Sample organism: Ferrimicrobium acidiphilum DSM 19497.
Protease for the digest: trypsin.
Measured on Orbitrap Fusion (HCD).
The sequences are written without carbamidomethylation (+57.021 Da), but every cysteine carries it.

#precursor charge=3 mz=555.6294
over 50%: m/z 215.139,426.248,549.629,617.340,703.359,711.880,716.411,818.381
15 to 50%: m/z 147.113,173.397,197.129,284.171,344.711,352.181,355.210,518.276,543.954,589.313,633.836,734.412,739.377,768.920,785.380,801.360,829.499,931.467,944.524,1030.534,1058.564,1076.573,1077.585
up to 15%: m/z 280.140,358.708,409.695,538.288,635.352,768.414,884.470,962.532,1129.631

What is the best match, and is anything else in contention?
#1 ELGVHVVLDNYAAHK (prob. 99%)

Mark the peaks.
{"716.411": "b7-H2O", "549.629": "precursor-H2O^3", "711.880": "y13^2", "426.248": "y4", "215.139": "a2", "818.381": "y7", "703.359": "y6", "617.340": "b6-H2O", "589.313": "y5", "944.524": "b9-H2O", "1058.564": "b10-H2O", "931.467": "y8", "1030.534": "y9", "633.836": "y11^2", "801.360": "y7-NH3", "518.276": "b5-H2O", "352.181": "y6^2", "829.499": "b8-H2O", "734.412": "b7", "355.210": "y3", "284.171": "y2", "768.920": "y14^2 13C", "147.113": "y1", "1077.585": "b10 13C", "1076.573": "b10", "768.414": "y14^2", "635.352": "b6", "409.695": "y7^2", "962.532": "b9", "358.708": "b7-H2O^2", "280.140": "int(AAH)"}

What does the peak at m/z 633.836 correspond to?
m/z 633.836: y11^2, the last 11 residues (HVVLDNYAAHK), charge 2+.

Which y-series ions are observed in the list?
y1, y2, y3, y4, y5, y6, y7, y8, y9, y11, y13 and y14.